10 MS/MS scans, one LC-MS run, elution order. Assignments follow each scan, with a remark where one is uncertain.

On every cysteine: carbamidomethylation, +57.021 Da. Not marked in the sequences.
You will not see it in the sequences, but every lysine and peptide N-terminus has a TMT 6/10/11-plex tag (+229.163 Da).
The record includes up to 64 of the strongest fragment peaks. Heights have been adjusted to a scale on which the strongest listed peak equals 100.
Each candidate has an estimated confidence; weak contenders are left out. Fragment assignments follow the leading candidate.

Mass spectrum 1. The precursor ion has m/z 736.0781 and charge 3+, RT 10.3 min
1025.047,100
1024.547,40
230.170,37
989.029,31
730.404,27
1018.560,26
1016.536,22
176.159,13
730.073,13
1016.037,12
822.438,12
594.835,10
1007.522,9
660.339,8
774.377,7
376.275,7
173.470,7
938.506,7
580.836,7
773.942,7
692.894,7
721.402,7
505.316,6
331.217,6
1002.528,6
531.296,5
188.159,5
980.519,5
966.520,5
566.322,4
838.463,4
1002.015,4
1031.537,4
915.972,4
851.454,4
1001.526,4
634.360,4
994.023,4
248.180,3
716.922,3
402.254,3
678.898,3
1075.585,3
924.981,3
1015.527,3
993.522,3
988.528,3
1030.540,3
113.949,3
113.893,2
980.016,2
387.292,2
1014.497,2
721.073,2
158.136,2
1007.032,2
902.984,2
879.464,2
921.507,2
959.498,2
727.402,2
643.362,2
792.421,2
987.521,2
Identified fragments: -
Best match: unassigned

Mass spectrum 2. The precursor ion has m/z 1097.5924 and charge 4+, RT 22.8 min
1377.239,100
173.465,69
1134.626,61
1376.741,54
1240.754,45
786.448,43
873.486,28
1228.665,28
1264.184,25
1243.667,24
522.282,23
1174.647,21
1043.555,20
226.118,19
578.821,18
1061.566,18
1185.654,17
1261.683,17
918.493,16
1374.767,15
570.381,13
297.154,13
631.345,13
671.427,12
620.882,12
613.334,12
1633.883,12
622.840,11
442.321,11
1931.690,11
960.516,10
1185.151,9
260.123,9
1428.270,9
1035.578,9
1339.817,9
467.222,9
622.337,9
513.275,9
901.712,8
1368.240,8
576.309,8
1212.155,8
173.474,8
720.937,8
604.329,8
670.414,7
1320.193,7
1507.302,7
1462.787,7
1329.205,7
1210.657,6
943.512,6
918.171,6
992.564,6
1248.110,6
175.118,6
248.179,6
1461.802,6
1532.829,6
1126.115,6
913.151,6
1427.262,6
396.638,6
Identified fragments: 175.118 is y1 +R; 576.309 is y5; 1240.754 is y9; 620.882 is y9^2; 1339.817 is y10 +V; 670.414 is y10^2; 720.937 is y11^2 +T; 1035.578 is y17^2; 1134.626 is y19^2 +PT; 1185.151 is y20^2 +T; 1228.665 is y21^2 +S; 1264.184 is y22^2 +A; 1376.741 is y24^2 +PQ; 1427.262 is y25^2 +T; 1462.787 is y26^2 +A; 442.321 is b2 +LV; 570.381 is b3 +Q; 671.427 is b4 +T; 786.448 is b5 +N[+0.9840]; 873.486 is b6 +S; 960.516 is b7 +S; 1061.566 is b8 +T; 1174.647 is b9 +I; 1261.683 is b10 +S; 1374.767 is b11 +I; 1461.802 is b12 +S; 1532.829 is b13 +A; 1633.883 is b14 +T; 1126.115 is y19-NH3^2; 1043.555 is b8-H2O; 1243.667 is b10-H2O; 226.118 is internal PQ; 260.123 is internal SAT; 297.154 is internal PQA; 1185.654 is y20^2 iso1; 1377.239 is y24^2 iso1
Best match: LVQTN[+0.9840]SSTISISATPQASTPTSSQQQATVPKPLSQSVR via the M+2 peak (90%)
Theoretical neutral mass: 4384.3491 Da; Taxon: Chaetomium thermophilum; Residues the ladder does not order: L1-V2, P15-Q16, P20-T21, S22-A27, P30-L33, S34-V37

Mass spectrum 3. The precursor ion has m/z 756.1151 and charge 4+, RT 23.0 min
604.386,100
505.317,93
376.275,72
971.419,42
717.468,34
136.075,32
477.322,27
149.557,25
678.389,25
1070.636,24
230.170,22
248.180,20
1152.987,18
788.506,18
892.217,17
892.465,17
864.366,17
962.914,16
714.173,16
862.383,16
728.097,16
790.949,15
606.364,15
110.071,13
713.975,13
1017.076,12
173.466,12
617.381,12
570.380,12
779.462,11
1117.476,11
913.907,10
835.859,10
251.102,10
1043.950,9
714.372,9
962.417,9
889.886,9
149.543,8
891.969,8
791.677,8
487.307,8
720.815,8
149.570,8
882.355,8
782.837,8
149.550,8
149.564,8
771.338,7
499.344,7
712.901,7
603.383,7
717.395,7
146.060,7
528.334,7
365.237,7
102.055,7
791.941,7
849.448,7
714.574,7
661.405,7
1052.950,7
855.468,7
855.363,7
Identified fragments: 376.275 is y1 +K; 505.317 is y2 +E; 604.386 is y3 +V; 717.468 is y4 +I; 788.506 is y5 +A; 720.815 is b9^2; 771.338 is b10^2 +T; 835.859 is b11^2 +E; 864.366 is b12^2 +G; 913.907 is b13^2 +V; 971.419 is b14^2 +D; 1052.950 is b15^2 +Y; 1117.476 is b16^2 +E; 1152.987 is b17^2 +A; 487.307 is y2-H2O; 855.363 is b12-H2O^2; 962.417 is b14-H2O^2; 1043.950 is b15-H2O^2; 102.055 is imm(E); 110.071 is imm(H); 136.075 is imm(Y); 230.170 is whole tag; 962.914 is b14-H2O^2 iso1
Best match: W[+31.9898]YVHDGEEYTEGVDYEAIVEK (30%)

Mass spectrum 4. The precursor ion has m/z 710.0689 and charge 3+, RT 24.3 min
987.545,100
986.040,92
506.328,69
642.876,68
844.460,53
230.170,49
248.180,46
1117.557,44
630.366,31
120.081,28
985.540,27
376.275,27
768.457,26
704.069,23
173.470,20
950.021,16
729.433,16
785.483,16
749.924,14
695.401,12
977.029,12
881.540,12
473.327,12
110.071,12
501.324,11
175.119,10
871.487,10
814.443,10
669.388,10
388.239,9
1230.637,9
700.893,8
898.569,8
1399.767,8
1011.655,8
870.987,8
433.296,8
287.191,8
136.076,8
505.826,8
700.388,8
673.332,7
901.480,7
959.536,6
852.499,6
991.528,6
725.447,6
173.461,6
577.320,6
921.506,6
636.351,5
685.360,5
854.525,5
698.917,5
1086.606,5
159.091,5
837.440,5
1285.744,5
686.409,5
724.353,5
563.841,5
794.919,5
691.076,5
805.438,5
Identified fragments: 175.119 is y1 +R; 686.409 is y4 +N[-17.0265]GK; 785.483 is y5 +V; 898.569 is y6 +I; 1011.655 is y7 +L; 506.328 is y7^2; 563.841 is y8^2 +D; 642.876 is y10^2 +GT; 1399.767 is y11 +D; 700.388 is y11^2; 749.924 is y12^2 +V; 814.443 is y13^2 +E; 870.987 is y14^2 +I; 921.506 is y15^2 +T; 287.191 is b1 +G; 388.239 is b2 +T; 501.324 is b3 +I; 630.366 is b4 +E; 729.433 is b5 +V; 844.460 is b6 +D; 901.480 is b7 +G; 1117.557 is b9 +TD; 1230.637 is b10 +L; 669.388 is y4-NH3; 768.457 is y5-NH3; 881.540 is y6-NH3; 805.438 is y13-H2O^2; 473.327 is a3; 704.069 is precursor-H2O^3; 230.170 is whole tag; 700.893 is y11^2 iso1; 871.487 is y14^2 iso1
Best match: GTIEVDGTDLIVN[-17.0265]GKR (75%)

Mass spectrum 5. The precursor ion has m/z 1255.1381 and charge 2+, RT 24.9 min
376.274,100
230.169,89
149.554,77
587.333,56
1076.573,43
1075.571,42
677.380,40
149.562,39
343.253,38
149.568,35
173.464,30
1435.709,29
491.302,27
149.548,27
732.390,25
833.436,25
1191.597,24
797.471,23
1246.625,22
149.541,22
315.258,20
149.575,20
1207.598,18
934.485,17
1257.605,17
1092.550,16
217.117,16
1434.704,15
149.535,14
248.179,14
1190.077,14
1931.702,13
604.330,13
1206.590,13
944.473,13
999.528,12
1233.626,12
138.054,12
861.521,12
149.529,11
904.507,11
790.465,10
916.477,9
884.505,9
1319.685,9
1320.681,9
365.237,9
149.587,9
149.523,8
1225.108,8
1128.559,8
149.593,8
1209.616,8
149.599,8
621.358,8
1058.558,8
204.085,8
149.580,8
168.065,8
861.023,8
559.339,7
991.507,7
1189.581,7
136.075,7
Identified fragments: 376.274 is y1 +K; 491.302 is y2 +D; 677.380 is y3 +W; 790.465 is y4 +I; 904.507 is y5 +N; 1075.571 is y7 +GN; 343.253 is b1 +I; 604.330 is b3 +TC; 732.390 is b4 +Q; 833.436 is b5 +T; 934.485 is b6 +T; 991.507 is b7 +G; 1092.550 is b8 +T; 1206.590 is b9 +N; 1319.685 is b10 +I; 1434.704 is b11 +N[+0.9840]; 944.473 is y15-H2O^2; 916.477 is b6-H2O; 315.258 is a1; 1246.625 is precursor-NH3^2; 230.169 is whole tag; 1076.573 is y7 iso1; 1207.598 is b9 iso1; 1320.681 is b10 iso1
Best match: ITCQTTGTNIN[+0.9840]GNNIWDK (99%)
Theoretical neutral mass: 2508.2684 Da; Taxon: Chaetomium thermophilum; Residues the ladder does not order: T2-C3, G12-N13

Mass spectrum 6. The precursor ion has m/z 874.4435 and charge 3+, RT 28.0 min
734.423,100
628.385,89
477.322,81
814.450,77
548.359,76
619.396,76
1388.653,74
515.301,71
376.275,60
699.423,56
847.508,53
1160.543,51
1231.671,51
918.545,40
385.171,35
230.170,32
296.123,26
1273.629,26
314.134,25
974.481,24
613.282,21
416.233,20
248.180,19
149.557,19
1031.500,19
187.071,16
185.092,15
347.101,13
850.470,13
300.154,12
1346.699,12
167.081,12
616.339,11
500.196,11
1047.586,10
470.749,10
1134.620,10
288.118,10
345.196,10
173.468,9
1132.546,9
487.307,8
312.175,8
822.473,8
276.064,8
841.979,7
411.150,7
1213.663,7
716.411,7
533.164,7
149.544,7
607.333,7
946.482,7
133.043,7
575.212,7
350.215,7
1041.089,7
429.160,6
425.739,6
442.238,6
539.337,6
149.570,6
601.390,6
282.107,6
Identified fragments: 376.275 is y1 +K; 477.322 is y2 +T; 548.359 is y3 +A; 619.396 is y4 +A; 734.423 is y5 +D; 847.508 is y6 +L; 918.545 is y7 +A; 1047.586 is y8 +E; 1134.620 is y9 +S; 1231.671 is y10 +P; 616.339 is y10^2; 1346.699 is y11 +D; 345.196 is b1 +D; 416.233 is b2 +A; 515.301 is b3 +V; 628.385 is b4 +I; 699.423 is b5 +A; 814.450 is b6 +D; 974.481 is b7 +C; 1031.500 is b8 +G; 1160.543 is b9 +E; 1273.629 is b10 +L; 1388.653 is b11 +D; 601.390 is y4-H2O; 716.411 is y5-H2O; 1213.663 is y10-H2O; 607.333 is y10-H2O^2; 487.307 is a3; 946.482 is a7; 1132.546 is a9; 167.081 is internal PS-H2O; 185.092 is internal PS; 187.071 is internal AD; 276.064 is internal DC; 288.118 is internal SEA; 296.123 is internal PSE-H2O; 300.154 is internal IAD; 314.134 is internal PSE; 347.101 is internal ADC; 385.171 is internal PSEA; 429.160 is internal DPSE; 613.282 is internal PSEALD; 133.043 is imm(C(cam)); 230.170 is whole tag
Best match: DAVIADCGELDPSEALDAATK via the M+2 peak (99%)
Theoretical neutral mass: 2618.3151 Da; Taxon: Chaetomium thermophilum; Residues the ladder does not order: none

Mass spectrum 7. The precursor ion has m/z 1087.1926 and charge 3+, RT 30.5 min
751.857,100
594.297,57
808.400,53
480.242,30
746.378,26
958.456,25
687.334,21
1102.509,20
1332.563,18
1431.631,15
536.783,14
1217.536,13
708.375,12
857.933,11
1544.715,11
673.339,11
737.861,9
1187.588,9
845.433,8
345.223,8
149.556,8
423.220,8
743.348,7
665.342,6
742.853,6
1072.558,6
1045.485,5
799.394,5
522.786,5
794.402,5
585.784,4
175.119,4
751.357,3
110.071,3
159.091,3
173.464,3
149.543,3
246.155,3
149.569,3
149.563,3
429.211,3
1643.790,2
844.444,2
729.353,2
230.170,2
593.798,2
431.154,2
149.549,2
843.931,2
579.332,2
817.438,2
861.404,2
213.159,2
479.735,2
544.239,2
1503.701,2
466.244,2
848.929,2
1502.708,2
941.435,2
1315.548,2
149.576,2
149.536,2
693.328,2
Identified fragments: 175.119 is y1 +R; 246.155 is y2 +A; 345.223 is y3 +V; 746.378 is y7; 861.404 is y8 +D; 958.456 is y9 +P; 479.735 is y9^2; 1045.485 is y10 +S; 1102.509 is y11 +G; 1217.536 is y12 +D; 1332.563 is y13 +D; 1431.631 is y14 +V; 1544.715 is y15 +I; 1643.790 is y16 +V; 579.332 is b3 +TFT; 708.375 is b4 +E; 845.433 is b5 +H; 423.220 is b5^2; 480.242 is b6^2 +N; 1072.558 is b7 +I; 536.783 is b7^2; 1187.588 is b8 +D; 594.297 is b8^2; 687.334 is b9^2 +W; 1502.708 is b10 +E; 751.857 is b10^2; 808.400 is b11^2 +L; 857.933 is b12^2 +V; 729.353 is y7-NH3; 941.435 is y9-NH3; 1315.548 is y13-NH3; 585.784 is b8-NH3^2; 742.853 is b10-H2O^2; 743.348 is b10-NH3^2; 799.394 is b11-H2O^2; 848.929 is b12-H2O^2; 817.438 is a5; 213.159 is internal LV; 429.211 is internal WEL; 431.154 is internal DWE; 544.239 is internal IDWE; 110.071 is imm(H); 159.091 is imm(W); 230.170 is whole tag; 1503.701 is b10 iso1
Best match: TFTEHNIDWELVIVDDGSPDGTQDVAR via the M+1 peak (99%)
Theoretical neutral mass: 3257.5680 Da; Taxon: Chaetomium thermophilum; Residues the ladder does not order: T1-T3, G21-D24

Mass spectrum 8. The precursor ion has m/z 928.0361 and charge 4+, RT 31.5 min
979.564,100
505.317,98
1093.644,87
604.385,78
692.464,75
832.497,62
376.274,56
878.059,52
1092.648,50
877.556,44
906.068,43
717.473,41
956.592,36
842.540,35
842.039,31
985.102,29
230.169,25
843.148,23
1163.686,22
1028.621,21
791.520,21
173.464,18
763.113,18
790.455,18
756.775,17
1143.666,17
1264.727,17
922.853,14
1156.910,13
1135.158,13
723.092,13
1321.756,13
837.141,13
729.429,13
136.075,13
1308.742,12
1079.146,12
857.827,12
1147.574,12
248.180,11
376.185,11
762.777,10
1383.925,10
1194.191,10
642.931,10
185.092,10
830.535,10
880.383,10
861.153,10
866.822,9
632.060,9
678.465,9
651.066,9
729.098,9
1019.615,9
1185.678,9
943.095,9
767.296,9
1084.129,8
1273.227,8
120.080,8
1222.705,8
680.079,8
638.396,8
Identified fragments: 376.274 is y1 +K; 505.317 is y2 +E; 604.385 is y3 +V; 717.473 is y4 +L; 832.497 is y5 +D; 979.564 is y6 +F; 1092.648 is y7 +I; 1163.686 is y8 +A; 1264.727 is y9 +T; 1321.756 is y10 +G; 642.931 is b7^2; 1383.925 is b8 +V; 692.464 is b8^2; 791.520 is b10^2 +PT; 842.039 is b11^2 +T; 877.556 is b12^2 +A; 906.068 is b13^2 +G; 956.592 is b14^2 +T; 985.102 is b15^2 +G; 1028.621 is b16^2 +S; 729.098 is b17^3 +E; 1143.666 is b18^2 +T; 762.777 is b18^3; 1194.191 is b19^2 +T; 1222.705 is b20^2 +G; 1273.227 is b21^2 +T; 1308.742 is b22^2 +A; 1019.615 is b16-H2O^2; 1084.129 is b17-H2O^2; 1135.158 is b18-NH3^2; 1185.678 is b19-NH3^2; 376.185 is internal IFD; 120.080 is imm(F); 230.169 is whole tag; 729.429 is b17^3 iso1; 763.113 is b18^3 iso1; 842.540 is b11^2 iso1; 878.059 is b12^2 iso1; 1093.644 is y7 iso1
Best match: KLRPFIAVPTTAGTGSETTGTAIFDLVEK via the M+1 peak (99%)
Theoretical neutral mass: 3707.1118 Da; Taxon: Chaetomium thermophilum; Residues the ladder does not order: K1-A7, P9-T10

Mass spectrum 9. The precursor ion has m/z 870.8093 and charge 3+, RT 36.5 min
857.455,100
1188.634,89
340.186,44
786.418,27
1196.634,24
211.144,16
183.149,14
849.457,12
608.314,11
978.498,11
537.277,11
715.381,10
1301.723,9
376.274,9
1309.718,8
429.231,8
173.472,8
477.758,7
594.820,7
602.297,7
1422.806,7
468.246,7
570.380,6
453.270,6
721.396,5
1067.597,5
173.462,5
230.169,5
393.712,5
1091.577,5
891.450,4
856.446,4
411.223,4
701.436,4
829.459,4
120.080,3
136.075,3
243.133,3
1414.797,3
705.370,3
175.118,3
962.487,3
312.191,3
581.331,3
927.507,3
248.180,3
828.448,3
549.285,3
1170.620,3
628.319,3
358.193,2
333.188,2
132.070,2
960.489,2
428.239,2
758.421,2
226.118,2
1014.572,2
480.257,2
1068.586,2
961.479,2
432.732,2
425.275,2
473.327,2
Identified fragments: 175.118 is y1 +R; 333.188 is y3 +AS; 480.257 is y4 +F; 537.277 is y5 +G; 608.314 is y6 +A; 721.396 is y7 +I; 849.457 is y8 +Q; 978.498 is y9 +E; 1091.577 is y10 +L; 1188.634 is y11 +P; 594.820 is y11^2; 1301.723 is y12 +L; 1414.797 is y13 +I; 602.297 is b3 +EQN[+0.9840]; 715.381 is b4 +L; 786.418 is b5 +A; 857.455 is b6 +A; 1067.597 is b8 +PL; 1196.634 is b9 +E; 1309.718 is b10 +I; 1422.806 is b11 +L; 960.489 is y9-H2O; 961.479 is y9-NH3; 1170.620 is y11-H2O; 758.421 is a5; 829.459 is a6; 183.149 is internal PL-CO; 211.144 is internal PL; 243.133 is internal LE; 340.186 is internal PLE; 411.223 is internal APLE; 453.270 is internal PLEI; 468.246 is internal PLEQ; 581.331 is internal PLEQI; 120.080 is imm(F); 230.169 is whole tag
Best match: EQN[+0.9840]LAAPLEILPLEQIAGFASR (65%) or EQ[+0.9840]NLAAPLEILPLEQIAGFASR (20%)
Localization is not certain.
Taxon: Chaetomium thermophilum

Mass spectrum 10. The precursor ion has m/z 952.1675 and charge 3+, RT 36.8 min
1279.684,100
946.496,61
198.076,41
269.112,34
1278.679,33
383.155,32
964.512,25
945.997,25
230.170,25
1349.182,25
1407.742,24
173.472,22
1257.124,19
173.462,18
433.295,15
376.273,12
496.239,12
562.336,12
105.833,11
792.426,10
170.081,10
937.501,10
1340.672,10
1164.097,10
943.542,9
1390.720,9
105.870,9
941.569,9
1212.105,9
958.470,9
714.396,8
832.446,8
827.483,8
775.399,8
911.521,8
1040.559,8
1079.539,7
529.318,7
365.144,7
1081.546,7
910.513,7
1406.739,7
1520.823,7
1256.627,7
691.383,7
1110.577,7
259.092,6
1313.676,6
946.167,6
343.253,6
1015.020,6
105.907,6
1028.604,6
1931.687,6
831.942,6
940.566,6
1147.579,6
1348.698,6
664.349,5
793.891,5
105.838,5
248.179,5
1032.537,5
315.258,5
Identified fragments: 376.273 is y1 +K; 433.295 is y2 +G; 562.336 is y3 +E; 691.383 is y4 +E; 792.426 is y5 +T; 964.512 is y7 +AT; 1079.539 is y8 +D; 1256.627 is y21^2; 343.253 is b1 +L; 529.318 is b3 +GE; 714.396 is b5 +AN; 827.483 is b6 +I; 940.566 is b7 +L; 775.399 is y5-NH3; 315.258 is a1; 946.167 is precursor-H2O^3; 946.496 is precursor-NH3^3; 230.170 is whole tag; 1257.124 is y21^2 iso1
Best match: LGEANILSLEEELIDATTEEGK + a sodium ion in place of a proton (+21.982 Da) (site open) (90%)
Taxon: Chaetomium thermophilum

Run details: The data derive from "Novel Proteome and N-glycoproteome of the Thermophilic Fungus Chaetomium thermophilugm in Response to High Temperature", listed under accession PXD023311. The biological source of the sample is Thermochaetoides thermophila. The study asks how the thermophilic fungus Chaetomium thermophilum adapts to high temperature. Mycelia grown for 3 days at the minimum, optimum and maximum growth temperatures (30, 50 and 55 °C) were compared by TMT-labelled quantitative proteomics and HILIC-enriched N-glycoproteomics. The sample: strain: CGMCC 3.17990; material: mycelium; medium: CCM medium; time: 3 days growth; temperature: 30, 50 and 55 °C mixed in one TMT set; fraction: 4. Protease used: trypsin. The instrument in this experiment was Q Exactive Plus; ions were fragmented by HCD.